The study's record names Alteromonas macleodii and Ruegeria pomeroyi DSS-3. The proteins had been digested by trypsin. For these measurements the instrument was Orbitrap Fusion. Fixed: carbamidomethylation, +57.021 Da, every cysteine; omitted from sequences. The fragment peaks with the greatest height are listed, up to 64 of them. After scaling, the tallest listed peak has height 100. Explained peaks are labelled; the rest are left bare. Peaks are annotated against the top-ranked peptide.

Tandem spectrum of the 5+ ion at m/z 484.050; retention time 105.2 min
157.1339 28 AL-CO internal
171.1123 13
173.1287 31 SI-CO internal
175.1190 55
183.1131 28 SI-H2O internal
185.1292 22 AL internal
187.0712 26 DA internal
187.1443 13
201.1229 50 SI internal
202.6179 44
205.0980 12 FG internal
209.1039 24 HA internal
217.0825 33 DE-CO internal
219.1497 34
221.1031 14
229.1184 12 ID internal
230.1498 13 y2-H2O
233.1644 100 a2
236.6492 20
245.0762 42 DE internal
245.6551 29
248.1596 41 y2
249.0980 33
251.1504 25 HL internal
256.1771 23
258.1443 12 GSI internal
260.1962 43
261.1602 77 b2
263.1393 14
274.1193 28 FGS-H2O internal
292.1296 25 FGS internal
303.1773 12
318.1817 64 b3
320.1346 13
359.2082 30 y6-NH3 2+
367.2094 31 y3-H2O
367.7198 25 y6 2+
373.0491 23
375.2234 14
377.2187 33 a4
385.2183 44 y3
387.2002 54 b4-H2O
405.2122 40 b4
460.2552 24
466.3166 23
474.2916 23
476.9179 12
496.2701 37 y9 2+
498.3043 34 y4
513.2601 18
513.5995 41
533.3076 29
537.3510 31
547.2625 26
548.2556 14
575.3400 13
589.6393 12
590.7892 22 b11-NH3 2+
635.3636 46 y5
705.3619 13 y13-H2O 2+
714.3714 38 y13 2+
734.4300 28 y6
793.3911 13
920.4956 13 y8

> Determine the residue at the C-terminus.
It is lysine (K).

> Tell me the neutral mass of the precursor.
Result 2415.214 Da; calc: (m/z − 1.00728) × 5.

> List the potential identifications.
1. IFGSIDEVQHALDAGEVHLHTK (secure, 99%)

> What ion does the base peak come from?
That's a2 at m/z 233.1644, in other words the first 2 residues (IF), charge 1+, minus CO.

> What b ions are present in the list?
b2, b3 and b4.

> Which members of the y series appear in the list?
y2, y3, y4, y5, y6, y8, y9 and y13.